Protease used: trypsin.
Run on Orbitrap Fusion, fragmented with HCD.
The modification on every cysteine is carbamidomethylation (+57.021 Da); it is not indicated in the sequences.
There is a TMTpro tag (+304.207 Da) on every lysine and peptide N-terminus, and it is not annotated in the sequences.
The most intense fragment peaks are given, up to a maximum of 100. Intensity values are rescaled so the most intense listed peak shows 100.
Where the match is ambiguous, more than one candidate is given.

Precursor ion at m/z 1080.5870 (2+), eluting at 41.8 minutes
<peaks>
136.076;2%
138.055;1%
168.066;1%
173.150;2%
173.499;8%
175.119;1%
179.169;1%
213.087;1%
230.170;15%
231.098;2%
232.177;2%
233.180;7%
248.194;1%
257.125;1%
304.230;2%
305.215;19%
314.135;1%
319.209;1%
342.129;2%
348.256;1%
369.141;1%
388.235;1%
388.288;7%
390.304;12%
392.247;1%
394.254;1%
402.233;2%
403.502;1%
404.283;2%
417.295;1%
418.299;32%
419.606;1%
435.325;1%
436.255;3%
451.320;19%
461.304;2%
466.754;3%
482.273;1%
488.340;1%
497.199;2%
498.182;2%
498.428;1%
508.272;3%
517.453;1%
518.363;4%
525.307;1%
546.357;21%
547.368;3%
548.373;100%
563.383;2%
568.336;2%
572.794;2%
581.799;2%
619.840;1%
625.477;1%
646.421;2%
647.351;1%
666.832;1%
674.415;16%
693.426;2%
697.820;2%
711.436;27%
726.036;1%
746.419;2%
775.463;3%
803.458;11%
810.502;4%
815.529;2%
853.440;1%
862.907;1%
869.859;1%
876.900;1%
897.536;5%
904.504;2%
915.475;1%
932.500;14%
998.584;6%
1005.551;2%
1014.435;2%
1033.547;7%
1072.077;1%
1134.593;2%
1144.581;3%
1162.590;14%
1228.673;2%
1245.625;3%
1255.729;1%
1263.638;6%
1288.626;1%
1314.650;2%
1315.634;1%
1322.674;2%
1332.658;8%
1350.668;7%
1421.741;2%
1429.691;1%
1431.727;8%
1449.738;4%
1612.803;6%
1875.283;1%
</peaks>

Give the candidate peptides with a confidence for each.
LQQEETETSVYPK [very strong, 99%]

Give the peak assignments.
y(1) = 451.32 | y(2) = 548.37 | y(3) = 711.44 | y(4) = 810.50 | y(5) = 897.54 | y(6) = 998.58 | y(8) = 1228.67 | b(1) = 418.30 | b(2) = 546.36 | b(3) = 674.42 | b(4) = 803.46 | b(5) = 932.50 | b(6) = 1033.55 | b(7) = 1162.59 | b(8) = 1263.64 | b(9) = 1350.67 | b(10) = 1449.74 | b(11) = 1612.80 | y(3)-H2O = 693.43 | b(5)-NH3 = 915.48 | b(7)-H2O = 1144.58 | b(8)-H2O = 1245.63 | b(9)-H2O = 1332.66 | b(10)-H2O = 1431.73 | a(1) = 390.30 | a(2) = 518.36 | a(3) = 646.42 | a(4) = 775.46 | a(5) = 904.50 | a(6) = 1005.55 | a(7) = 1134.59 | a(9) = 1322.67 | a(10) = 1421.74 | precursor-NH3++ = 1072.08 | internal-ET-H2O = 213.09 | internal-ET = 231.10 | internal-QQ = 257.13 | imm(Y) = 136.08 | cleaved tag = 305.22

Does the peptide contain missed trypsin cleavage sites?
No site was missed.